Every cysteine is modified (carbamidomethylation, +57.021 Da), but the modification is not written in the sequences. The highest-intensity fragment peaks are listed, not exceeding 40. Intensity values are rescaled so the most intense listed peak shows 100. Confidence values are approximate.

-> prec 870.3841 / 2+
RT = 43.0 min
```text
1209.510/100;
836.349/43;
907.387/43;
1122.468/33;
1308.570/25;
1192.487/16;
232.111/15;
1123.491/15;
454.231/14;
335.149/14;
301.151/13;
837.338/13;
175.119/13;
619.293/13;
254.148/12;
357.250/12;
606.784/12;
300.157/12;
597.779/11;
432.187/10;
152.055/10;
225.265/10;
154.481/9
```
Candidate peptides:
#1 GTLCVSSQAGCAVNCR (prob. 99%)
Chemical formula: C66H114N24O25S3; Monoisotopic mass: 1738.7549 Da; Error: -0.7 ppm; Intensity explained: 69%; Backbone bonds with an ion: 9 of 15; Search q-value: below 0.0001; Protein match: Dual-specificity RNA methyltransferase RlmN (rlmN, Q1LLI8); Residues: 103-118; Protein's organism: Cupriavidus metallidurans; Precursor neutral mass: 1738.754 Da
Assignments:
1209.510  y(11)
836.349  y(7)
907.387  y(8)
1122.468  y(10)
1308.570  y(12)
1192.487  b(12)
335.149  y(2)
175.119  y(1)
619.293  y(5)
254.148  b(3)-H2O
432.187  b(4)

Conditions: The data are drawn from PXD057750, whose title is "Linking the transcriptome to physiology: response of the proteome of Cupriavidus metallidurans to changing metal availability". The sample comes from Cupriavidus metallidurans CH34. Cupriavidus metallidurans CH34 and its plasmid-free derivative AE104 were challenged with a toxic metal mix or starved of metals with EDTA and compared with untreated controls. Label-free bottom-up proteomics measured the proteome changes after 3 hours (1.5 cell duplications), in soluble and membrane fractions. The sample: medium: Tris-buffered mineral salt medium with sodium gluconate. Protease: trypsin. Data were collected with HCD fragmentation on Orbitrap Exploris 480.